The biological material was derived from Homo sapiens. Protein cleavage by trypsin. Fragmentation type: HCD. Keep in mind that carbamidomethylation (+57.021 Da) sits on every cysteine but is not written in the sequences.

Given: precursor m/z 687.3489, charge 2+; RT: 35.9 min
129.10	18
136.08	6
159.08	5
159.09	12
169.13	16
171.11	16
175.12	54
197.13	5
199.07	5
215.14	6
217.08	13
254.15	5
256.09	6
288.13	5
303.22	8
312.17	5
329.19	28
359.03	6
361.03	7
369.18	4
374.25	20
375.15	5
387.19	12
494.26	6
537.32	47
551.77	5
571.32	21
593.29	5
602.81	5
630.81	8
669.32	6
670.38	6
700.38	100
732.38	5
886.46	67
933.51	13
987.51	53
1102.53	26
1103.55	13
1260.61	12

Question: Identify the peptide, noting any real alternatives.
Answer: LGTDTWYYAKR - 99%

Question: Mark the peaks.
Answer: 175.12 y(1) +R, 303.22 y(2) +K, 374.25 y(3) +A, 537.32 y(4) +Y, 700.38 y(5) +Y, 886.46 y(6) +W, 987.51 y(7) +T, 494.26 y(7)++, 1102.53 y(8) +D, 551.77 y(8)++, 1260.61 y(10) +GT, 630.81 y(10)++, 171.11 b(2) +LG, 387.19 b(4) +TD, 593.29 y(9)-H2O++, 254.15 b(3)-H2O, 369.18 b(4)-H2O, 159.08 internal GT, 199.07 internal TD-H2O, 217.08 internal TD, 288.13 internal TW, 375.15 internal GTDT, 136.08 imm Y, 159.09 imm W

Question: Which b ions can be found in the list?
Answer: b2 and b4.